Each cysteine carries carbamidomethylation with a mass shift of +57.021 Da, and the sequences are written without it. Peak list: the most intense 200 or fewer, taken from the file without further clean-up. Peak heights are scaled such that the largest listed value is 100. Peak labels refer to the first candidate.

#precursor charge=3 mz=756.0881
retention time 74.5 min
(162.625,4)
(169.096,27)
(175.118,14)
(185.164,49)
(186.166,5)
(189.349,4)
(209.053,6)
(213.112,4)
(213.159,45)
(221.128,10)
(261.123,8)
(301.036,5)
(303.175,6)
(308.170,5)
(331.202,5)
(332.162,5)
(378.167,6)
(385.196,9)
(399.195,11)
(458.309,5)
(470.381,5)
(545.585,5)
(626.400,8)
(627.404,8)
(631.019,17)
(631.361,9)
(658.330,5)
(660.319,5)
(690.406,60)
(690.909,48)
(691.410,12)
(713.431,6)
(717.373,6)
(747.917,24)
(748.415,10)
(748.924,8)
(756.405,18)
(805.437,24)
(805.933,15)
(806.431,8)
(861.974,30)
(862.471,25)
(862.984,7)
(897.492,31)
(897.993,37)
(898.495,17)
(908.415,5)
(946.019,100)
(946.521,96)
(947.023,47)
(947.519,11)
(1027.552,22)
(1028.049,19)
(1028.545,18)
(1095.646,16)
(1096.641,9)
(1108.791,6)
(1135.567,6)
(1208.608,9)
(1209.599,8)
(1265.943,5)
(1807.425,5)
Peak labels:
| m/z | ion |
|---|---|
| 169.10 | PA internal |
| 175.12 | y1+ |
| 185.16 | a2+ |
| 186.17 | a2+ M+1 |
| 213.16 | b2+ |
| 261.12 | YP internal |
| 458.31 | y4+ |
| 626.40 | y6+ |
| 631.02 | y18+++ |
| 690.41 | y13++ |
| 690.91 | y13++ M+1 |
| 691.41 | y13++ M+2 |
| 713.43 | y7+ |
| 747.92 | y14++ |
| 748.42 | y14++ M+1 |
| 805.44 | y15++ |
| 805.93 | y15++ M+1 |
| 806.43 | y15++ M+2 |
| 861.97 | y16++ |
| 862.47 | y16++ M+1 |
| 897.49 | y17++ |
| 897.99 | y17++ M+1 |
| 898.50 | y17++ M+2 |
| 946.02 | y18++ |
| 946.52 | y18++ M+1 |
| 947.02 | y18++ M+2 |
| 947.52 | y18++ M+3 |
| 1027.55 | y19++ |
| 1028.05 | y19++ M+1 |
| 1028.55 | y19++ M+2 |
| 1095.65 | y11+ |
| 1096.64 | y11+ M+1 |
Shortlist:
1) VLYPALDDQRPATLSPAIIGR (99%)
Mods: none; Molecular formula: C102H168N28O30; Precursor error: -2.5 ppm; Matched intensity: 81%; Precursor neutral mass: 2265.242 Da; Residues the ladder does not order: V1-L2, Q9-R10, P11-L14, P16-A17, I18-G20

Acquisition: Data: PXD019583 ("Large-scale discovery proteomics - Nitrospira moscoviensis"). Sample from Nitrospira moscoviensis. Conditions of this sample: run type: fraction series; strain: M-1; genome: NZ_CP011801.1; material: cells; medium: NOB mineral salts medium with nitrite; setting: membrane bioreactor, steady state; extract: soluble protein fraction, high pH reversed-phase fractionated; fraction: high pH fraction 8. Digestion was done with trypsin. Which instrument? Q Exactive.